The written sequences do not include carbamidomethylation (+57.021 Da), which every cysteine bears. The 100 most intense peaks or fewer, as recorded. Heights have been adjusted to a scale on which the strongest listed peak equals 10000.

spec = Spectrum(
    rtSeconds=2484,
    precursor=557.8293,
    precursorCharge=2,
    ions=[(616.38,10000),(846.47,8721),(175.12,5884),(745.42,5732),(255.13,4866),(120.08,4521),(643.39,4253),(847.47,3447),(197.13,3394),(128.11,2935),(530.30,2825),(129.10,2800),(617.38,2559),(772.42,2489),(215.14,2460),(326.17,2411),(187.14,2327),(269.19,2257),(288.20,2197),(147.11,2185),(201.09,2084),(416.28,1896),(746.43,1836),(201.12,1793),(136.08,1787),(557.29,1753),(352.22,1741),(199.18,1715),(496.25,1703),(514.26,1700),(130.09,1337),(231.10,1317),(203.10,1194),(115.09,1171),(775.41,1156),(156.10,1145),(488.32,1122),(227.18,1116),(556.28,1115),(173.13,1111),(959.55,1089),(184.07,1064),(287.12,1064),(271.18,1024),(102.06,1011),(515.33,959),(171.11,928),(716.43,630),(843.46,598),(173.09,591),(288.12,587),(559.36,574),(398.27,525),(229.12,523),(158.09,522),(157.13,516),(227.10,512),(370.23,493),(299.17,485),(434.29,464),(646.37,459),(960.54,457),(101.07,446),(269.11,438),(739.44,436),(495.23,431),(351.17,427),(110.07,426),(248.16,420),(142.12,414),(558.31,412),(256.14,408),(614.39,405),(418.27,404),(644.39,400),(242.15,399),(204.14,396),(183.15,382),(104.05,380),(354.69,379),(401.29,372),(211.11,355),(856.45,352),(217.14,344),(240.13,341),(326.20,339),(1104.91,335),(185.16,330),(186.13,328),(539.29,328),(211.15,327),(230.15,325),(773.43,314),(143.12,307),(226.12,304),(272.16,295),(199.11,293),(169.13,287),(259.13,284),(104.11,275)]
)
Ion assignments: 102.06 E immonium, 128.11 a1, 156.10 b1, 158.09 y1-NH3, 175.12 y1, 269.19 b2, 271.18 y2-NH3, 272.16 internal-ASI, 288.12 internal-TEG, 288.20 y2, 352.22 b3-H2O, 370.23 b3, 401.29 y3, 488.32 y4, 616.38 y6, 617.38 y6 M+1, 745.42 y7, 746.43 y7 M+1, 846.47 y8, 847.47 y8 M+1, 959.55 y9
Candidate sequences:
#1 (+42.01)-IITEGASILR	99%
Modifications: acetylation on the N-terminus
Molecular formula: C49H87N13O16
Monoisotopic mass: 1113.6394 Da
Error: +4.2 ppm
Share of listed intensity explained: 40%
Protein match: Protein phosphatase 3 catalytic subunit alpha (PPP3CA, Q08209)
Location: 64-73
Taxon: Homo sapiens
Neutral mass: 1113.644 Da
Order not shown by the fragments: G5-A6

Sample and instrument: The sample was sourced from Homo sapiens. Sample details: run type: fraction series; material: post-mortem brain tissue; clinical group: dementia; fraction: ERLIC fraction 04. The sample was digested using trypsin. These are HCD spectra.